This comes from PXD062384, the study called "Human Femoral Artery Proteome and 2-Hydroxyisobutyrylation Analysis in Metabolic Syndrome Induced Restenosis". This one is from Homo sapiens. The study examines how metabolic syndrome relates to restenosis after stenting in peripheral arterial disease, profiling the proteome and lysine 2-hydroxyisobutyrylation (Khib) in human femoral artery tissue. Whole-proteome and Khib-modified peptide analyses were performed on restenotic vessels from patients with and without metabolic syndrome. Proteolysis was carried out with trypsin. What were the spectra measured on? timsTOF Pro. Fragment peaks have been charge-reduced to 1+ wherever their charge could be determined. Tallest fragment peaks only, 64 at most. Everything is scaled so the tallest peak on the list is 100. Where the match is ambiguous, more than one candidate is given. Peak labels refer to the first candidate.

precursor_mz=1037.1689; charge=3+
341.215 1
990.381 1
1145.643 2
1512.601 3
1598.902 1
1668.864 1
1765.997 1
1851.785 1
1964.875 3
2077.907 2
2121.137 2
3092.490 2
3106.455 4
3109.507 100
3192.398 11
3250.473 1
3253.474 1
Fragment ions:
341.215  y3 +PPK
1145.643  y11
1765.997  y17
990.381  b8
1512.601  b13
1851.785  b16 +PEL
1964.875  b17 +L
3109.507  precursor
Match: SC[+57.0215]DKTHTC[+57.0215]PPC[+57.0215]PAPELLGGPSVFLFPPK (prob. 60%); alternatively something unlisted (prob. 40%)
Measured neutral mass: 3108.485 Da